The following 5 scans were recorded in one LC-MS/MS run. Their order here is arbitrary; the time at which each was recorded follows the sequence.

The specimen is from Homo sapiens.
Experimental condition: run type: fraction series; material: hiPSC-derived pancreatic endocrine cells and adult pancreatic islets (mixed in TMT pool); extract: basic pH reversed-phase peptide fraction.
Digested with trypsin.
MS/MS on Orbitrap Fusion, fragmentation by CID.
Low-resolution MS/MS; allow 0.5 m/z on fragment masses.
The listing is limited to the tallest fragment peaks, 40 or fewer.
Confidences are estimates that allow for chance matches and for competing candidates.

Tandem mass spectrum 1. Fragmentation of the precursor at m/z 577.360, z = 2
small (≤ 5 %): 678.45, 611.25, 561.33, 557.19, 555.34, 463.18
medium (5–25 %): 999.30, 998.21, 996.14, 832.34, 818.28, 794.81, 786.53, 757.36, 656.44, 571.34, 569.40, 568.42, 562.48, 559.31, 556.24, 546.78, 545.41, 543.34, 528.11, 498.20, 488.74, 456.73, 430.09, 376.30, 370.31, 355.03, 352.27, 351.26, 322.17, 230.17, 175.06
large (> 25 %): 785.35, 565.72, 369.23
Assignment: [TMT6plex]-SLLLEPPR - near certain
Fragment matches: 175.06: y1 | 369.23: y3 | 498.20: y4 | 611.25: y5 | 430.09: b2 | 543.34: b3 | 656.44: b4 | 785.35: b5 | 351.26: y3-H2O | 568.42: p-H2O 2+ | 370.31: y3 iso1 | 786.53: b5 iso1
tR = 84.7 min

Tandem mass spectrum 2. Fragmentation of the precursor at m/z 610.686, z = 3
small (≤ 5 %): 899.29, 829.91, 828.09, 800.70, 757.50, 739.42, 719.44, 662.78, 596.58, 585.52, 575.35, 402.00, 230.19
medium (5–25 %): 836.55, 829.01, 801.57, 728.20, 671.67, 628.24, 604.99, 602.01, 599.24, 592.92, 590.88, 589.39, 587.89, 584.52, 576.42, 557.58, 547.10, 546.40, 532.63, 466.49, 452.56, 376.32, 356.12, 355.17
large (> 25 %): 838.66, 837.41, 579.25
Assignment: [TMT6plex]-SK[TMT6plex]QEC[Carbamidomethyl]YSLK[TMT6plex] - near certain
Fragment matches: 376.32: y1 | 576.42: y3 | 739.42: y4 | 899.29: y5 | 579.25: y7 2+ | 757.50: y8 2+ | 402.00: b3 2+ | 466.49: b4 2+ | 546.40: b5 2+ | 671.67: b7 2+ | 604.99: p-H2O 3+
tR = 48.0 min

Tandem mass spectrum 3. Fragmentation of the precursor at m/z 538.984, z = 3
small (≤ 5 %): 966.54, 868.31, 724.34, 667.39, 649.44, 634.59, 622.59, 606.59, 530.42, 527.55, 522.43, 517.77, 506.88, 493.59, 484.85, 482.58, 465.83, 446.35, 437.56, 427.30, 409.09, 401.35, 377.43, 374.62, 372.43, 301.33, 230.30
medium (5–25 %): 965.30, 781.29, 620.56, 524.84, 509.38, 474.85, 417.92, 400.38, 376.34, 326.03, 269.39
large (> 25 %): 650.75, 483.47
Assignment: [TMT6plex]-AVHLPSGGQYK[TMT6plex] - near certain
Fragment matches: 376.34: y1 | 667.39: y3 | 724.34: y4 | 781.29: y5 | 868.31: y6 | 965.30: y7 | 483.47: y7 2+ | 301.33: b1 | 400.38: b2 | 326.03: b4 2+ | 417.92: b6 2+ | 446.35: b7 2+ | 474.85: b8 2+ | 620.56: b10 2+ | 509.38: a3 | 377.43: y1 iso1 | 401.35: b2 iso1
tR = 60.0 min

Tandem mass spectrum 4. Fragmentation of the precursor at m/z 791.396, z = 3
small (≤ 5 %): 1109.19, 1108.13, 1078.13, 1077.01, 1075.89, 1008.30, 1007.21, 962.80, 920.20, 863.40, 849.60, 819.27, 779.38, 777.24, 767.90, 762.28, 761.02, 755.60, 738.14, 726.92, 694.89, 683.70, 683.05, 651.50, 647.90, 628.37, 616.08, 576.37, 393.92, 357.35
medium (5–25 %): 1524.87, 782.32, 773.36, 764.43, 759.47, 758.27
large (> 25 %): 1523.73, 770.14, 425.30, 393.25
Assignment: [TMT6plex]-K[TMT6plex]M[Oxidation]DPSTC[Carbamidomethyl]ASTGSVQWSR - near certain
Fragment matches: 819.27: y7 | 920.20: y8 | 1007.21: y9 | 1523.73: y14 | 425.30: b3 2+ | 726.92: b9 2+ | 962.80: b14 2+ | 1008.30: y9 iso1 | 1524.87: y14 iso1
tR = 48.4 min

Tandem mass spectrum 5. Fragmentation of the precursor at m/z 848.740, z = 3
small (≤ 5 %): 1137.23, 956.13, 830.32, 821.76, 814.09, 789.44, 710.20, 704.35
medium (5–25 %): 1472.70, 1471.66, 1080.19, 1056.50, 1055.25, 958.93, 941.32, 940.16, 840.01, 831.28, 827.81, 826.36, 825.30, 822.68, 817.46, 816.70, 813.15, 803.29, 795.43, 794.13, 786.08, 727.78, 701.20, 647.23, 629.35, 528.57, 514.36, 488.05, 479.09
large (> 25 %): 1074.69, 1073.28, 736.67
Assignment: [TMT6plex]-HYDLESVPM[Oxidation]TWDPVDQNPR - near certain
Fragment matches: 514.36: y4 | 629.35: y5 | 825.30: y7 | 940.16: y8 | 1471.66: y12 | 736.67: y12 2+ | 786.08: y13 2+ | 1073.28: b7 | 803.29: b11 2+ | 1137.23: b17 2+ | 1055.25: b7-H2O | 727.78: y12-NH3 2+ or y12-H2O 2+ | 826.36: y7 iso1 | 941.32: y8 iso1
tR = 120.3 min